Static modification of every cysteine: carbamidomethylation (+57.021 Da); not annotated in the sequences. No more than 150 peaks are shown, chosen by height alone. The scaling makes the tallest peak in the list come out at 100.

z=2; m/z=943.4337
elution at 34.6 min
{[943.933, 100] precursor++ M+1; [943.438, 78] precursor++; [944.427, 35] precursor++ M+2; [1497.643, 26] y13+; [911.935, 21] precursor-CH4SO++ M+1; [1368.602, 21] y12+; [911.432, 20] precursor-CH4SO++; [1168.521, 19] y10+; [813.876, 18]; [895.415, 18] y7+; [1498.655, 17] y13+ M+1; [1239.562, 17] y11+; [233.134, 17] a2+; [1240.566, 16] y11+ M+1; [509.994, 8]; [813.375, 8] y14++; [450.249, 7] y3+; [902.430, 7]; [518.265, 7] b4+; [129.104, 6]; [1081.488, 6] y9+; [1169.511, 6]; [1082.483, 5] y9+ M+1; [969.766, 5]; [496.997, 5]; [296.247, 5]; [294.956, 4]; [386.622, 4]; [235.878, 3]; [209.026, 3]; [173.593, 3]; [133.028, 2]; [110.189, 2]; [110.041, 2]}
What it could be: {"M[+15.9949]LKEEASADMQADFQR": 0.99}
Monoisotopic mass: 1884.8346 Da | Error: +9.7 ppm | Measured neutral mass: 1884.853 Da

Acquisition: The biological source of the sample is Homo sapiens. Digestion enzyme: trypsin. The fragmentation method was HCD.